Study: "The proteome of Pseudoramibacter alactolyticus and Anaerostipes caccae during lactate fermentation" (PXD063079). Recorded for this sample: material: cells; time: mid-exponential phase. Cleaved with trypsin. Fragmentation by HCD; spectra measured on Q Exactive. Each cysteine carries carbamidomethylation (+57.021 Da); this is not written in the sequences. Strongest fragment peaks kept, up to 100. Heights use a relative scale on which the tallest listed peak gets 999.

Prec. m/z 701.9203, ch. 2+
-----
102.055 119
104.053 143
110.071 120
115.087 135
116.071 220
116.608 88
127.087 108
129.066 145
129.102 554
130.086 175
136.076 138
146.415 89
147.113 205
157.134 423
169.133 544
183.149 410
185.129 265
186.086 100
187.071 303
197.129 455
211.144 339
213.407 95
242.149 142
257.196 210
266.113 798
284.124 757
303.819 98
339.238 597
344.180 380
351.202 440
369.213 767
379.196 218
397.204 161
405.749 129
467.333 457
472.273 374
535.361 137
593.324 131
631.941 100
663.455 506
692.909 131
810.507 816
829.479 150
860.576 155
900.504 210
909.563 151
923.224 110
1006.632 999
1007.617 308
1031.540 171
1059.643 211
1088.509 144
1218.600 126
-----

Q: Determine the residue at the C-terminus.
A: Glutamate, written E.

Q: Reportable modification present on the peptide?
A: No, nothing to report.

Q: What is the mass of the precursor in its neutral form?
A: 1401.826 Da, where the mass equals 2 times (m/z − 1.00728).

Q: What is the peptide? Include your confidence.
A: {"EGPLPVPLKKPVE": "99%"}

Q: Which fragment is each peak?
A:
  344.180 y3 +PVE
  472.273 y4 +K
  810.507 y7 +PLK
  405.749 y7 2+
  909.563 y8 +V
  1006.632 y9 +P
  187.071 b2 +EG
  284.124 b3 +P
  397.204 b4 +L
  593.324 b6 +PV
  1059.643 b10
  266.113 b3-H2O
  379.196 b4-H2O
  102.055 a1
  369.213 a4
  692.909 precursor-H2O 2+
  339.238 int PLK
  467.333 int PLKK
  535.361 int PVPLK
  663.455 int PVPLKK

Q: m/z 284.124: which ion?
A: That peak, m/z 284.124, is b3: the first 3 residues (EGP), charge 1+.

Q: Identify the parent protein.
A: 4Fe-4S binding domain protein (HMP0721_1831, E6MIJ6, Pseudoramibacter alactolyticus), residues 481 to 493.